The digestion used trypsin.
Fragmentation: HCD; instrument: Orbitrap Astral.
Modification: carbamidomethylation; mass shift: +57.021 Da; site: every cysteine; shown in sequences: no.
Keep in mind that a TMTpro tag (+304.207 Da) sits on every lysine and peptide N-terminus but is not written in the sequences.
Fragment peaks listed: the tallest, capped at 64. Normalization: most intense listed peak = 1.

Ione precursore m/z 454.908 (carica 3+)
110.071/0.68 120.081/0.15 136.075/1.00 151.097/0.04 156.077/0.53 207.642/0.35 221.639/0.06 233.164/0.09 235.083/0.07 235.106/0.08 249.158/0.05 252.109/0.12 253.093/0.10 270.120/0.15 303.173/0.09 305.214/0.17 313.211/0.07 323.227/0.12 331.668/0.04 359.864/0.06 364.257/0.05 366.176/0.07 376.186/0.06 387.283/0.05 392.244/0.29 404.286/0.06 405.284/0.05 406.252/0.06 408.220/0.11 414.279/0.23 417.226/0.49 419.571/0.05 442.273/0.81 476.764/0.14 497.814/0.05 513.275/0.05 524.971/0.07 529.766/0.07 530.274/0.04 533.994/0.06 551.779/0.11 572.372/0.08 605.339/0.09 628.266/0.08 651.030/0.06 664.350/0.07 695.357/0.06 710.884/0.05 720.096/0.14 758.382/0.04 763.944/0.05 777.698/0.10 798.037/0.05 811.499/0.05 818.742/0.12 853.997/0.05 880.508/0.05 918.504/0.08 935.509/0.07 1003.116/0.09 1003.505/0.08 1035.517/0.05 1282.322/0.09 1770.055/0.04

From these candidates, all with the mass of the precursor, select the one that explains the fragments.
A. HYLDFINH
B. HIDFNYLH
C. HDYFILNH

Option A, HYLDFINH.

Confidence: 95%
Matched peaks:
| m/z | ion |
|---|---|
| 110.071 | H immonium |
| 120.081 | F immonium |
| 136.075 | Y immonium |
| 156.077 | y1 |
| 221.639 | b1(2+) |
| 252.109 | y2-18 |
| 253.093 | y2-17 |
| 270.120 | y2 |
| 303.173 | b2(2+) |
| 305.214 | cleaved tag |
| 366.176 | y3-17 |
| 376.186 | internal-LDF |
| 408.220 | b4-18(2+) |
| 414.279 | a1 |
| 417.226 | b4(2+) |
| 442.273 | b1 |
| 530.274 | y4 |
| 605.339 | b2 |
| 628.266 | y5-17 |
| 758.382 | y6 |